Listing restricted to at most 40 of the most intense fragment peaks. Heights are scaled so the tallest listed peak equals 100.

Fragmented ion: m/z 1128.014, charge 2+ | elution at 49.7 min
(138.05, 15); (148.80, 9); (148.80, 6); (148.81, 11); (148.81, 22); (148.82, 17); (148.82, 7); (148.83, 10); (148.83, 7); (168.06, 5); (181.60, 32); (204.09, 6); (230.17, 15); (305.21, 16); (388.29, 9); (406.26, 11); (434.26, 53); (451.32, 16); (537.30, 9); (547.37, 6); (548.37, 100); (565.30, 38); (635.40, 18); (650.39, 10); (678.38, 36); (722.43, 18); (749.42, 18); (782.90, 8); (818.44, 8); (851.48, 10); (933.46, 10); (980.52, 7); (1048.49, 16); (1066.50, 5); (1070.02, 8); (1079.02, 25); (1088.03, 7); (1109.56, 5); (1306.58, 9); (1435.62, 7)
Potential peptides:
#1 (+304.21)-EMLAS(+79.97)DDEEESSPK(+304.21), 0.99
Chemical formula: C78[13C]14H150N17[15N]4O39PS; Monoisotopic mass: 2254.0209 Da; Intensity explained: 68%; Bonds covered: 11 of 13; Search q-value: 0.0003; Species: Mus musculus; Neutral mass: 2254.013 Da; Residues whose order the peaks leave open: S5-D7
What each peak is: 451.32 (y1), 548.37 (y2), 635.40 (y3), 722.43 (y4), 851.48 (y5), 980.52 (y6), 1109.56 (y7), 434.26 (b1), 565.30 (b2), 678.38 (b3), 749.42 (b4), 818.44 (b5-H3PO4), 933.46 (b6-H3PO4), 1048.49 (b7-H3PO4), 1306.58 (b9-H3PO4), 1435.62 (b10-H3PO4), 406.26 (a1), 537.30 (a2), 650.39 (a3), 1079.02 (precursor-H3PO4 2+), 305.21 (whole tag)

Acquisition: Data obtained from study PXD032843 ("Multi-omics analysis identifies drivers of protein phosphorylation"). Biological source: Mus musculus. The sample: strain: Collaborative Cross strains (mixed in multiplex); material: heart; treatment: fasted 6 hours; extract: Fe-NTA phosphopeptide enrichment; multiplexed samples: male and female mice of 58 Collaborative Cross strains plus pooled reference. Digestion of the proteins employed trypsin. Method used for fragmentation: HCD.